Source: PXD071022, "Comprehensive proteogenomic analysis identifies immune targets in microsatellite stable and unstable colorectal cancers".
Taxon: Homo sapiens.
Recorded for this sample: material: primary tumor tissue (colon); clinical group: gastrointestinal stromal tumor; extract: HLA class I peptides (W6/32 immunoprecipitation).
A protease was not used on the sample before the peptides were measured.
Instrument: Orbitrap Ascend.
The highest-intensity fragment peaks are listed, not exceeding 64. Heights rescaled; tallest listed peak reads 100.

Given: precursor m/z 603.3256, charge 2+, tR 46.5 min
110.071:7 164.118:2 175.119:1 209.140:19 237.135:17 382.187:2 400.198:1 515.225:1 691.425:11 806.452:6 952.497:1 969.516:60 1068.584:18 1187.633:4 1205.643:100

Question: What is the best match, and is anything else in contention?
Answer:
#1 HVYDGKFLAR [very strong, 99%]

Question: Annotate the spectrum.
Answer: H immonium = 110.07; y1 = 175.12; a2 = 209.14; b2 = 237.14; b3-18 = 382.19; b3 = 400.20; b4 = 515.23; y6 = 691.43; y7 = 806.45; y8-17 = 952.50; y8 = 969.52; y9 = 1068.58; prec = 1205.64

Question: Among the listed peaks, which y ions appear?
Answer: y1, y6, y7, y8 and y9.

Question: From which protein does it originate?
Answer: Cholinesterase (BCHE, P06276), residues 154 to 163.

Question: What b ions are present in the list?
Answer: b2, b3 and b4.